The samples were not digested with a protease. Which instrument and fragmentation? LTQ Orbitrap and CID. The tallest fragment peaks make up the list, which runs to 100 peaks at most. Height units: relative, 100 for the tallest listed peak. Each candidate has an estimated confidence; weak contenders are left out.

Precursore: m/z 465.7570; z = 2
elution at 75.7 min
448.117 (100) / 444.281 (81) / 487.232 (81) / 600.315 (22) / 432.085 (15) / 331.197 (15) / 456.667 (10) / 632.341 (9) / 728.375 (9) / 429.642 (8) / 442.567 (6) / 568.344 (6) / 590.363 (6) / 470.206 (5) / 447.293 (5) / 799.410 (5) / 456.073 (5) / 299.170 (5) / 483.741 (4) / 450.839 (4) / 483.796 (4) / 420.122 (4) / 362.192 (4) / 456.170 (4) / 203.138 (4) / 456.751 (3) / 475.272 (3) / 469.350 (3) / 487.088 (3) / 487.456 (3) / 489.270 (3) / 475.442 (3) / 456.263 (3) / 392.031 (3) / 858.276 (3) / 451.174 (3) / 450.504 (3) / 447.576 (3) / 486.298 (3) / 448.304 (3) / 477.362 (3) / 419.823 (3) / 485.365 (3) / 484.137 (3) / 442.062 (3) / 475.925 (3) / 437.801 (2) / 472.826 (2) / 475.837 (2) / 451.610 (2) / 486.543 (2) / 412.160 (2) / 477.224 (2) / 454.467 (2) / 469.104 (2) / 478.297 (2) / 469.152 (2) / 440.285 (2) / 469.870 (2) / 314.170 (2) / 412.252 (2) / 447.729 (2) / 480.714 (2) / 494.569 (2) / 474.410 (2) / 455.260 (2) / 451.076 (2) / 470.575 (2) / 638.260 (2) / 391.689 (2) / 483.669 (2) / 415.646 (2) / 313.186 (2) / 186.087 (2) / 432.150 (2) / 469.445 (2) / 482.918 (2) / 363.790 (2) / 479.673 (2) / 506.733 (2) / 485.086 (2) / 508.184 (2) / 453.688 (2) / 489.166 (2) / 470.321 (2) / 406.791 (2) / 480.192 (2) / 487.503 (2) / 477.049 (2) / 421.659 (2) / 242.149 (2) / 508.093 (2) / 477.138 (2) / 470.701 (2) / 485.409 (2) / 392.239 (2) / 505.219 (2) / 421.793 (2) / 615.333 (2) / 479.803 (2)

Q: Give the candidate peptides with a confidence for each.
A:
1. GQIGMIQAL [high]

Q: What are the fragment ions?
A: y2 203.14, y3 331.20, y4 444.28, y6 632.34, b2 186.09, b3 299.17, b5 487.23, b6 600.32, b7 728.38, b8 799.41, y3-H2O 313.19, y3-NH3 314.17, b5-NH3 470.21, precursor-H2O++ 456.75, QI internal 242.15

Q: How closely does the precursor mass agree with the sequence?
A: With a calculated m/z of 465.7575, the error comes to -1.1 ppm.

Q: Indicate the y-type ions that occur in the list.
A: y2, y3, y4 and y6.

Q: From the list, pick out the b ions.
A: b2, b3, b5, b6, b7 and b8.